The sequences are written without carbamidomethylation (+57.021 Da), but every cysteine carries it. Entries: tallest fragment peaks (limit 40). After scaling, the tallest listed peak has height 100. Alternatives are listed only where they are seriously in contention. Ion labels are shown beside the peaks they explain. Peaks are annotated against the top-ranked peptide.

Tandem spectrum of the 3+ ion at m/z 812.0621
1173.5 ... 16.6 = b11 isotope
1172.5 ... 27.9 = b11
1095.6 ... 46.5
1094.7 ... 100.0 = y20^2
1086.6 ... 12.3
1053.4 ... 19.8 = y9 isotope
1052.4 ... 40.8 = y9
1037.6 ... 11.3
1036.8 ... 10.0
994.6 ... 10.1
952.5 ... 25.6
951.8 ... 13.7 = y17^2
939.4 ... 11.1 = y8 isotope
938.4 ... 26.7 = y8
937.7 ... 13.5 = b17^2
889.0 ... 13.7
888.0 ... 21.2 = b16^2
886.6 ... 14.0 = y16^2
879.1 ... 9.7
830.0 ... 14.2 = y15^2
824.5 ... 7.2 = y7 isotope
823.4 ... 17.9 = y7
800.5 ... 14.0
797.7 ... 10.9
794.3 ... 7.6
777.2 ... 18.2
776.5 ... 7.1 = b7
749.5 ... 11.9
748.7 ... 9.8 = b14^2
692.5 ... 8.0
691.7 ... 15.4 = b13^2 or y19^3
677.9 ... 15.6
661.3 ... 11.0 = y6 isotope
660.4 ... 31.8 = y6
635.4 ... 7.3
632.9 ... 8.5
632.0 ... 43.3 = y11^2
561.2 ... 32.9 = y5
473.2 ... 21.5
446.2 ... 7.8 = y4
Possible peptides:
#1 FVDGLMIHSGDPINDYVDTAVR	99%
Chemical formula: C107H164N28O35S; Calculated mass: 2433.1635 Da; Mass error: +0.4 ppm; Intensity explained: 66%; Neutral mass: 2433.164 Da

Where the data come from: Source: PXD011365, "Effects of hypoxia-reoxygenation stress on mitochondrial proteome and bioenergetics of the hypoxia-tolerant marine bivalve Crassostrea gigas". Sample: Magallana gigas. Gill mitochondria isolated; total proteins separated by 1D PAGE and in-gel trypsin digested (LTQ Orbitrap Classic), or phosphoproteins enriched with Pro-Q Diamond, short 1D PAGE cleanup, in-gel digestion, StageTips; C18 nanoLC, data-dependent CID MS/MS on LTQ Orbitrap Velos. Conditions of this sample: material: gill mitochondria; extract: phosphoprotein-enriched mitochondrial proteins. Cleaved with trypsin. Fragment masses are of low resolution, good to about 0.5 m/z.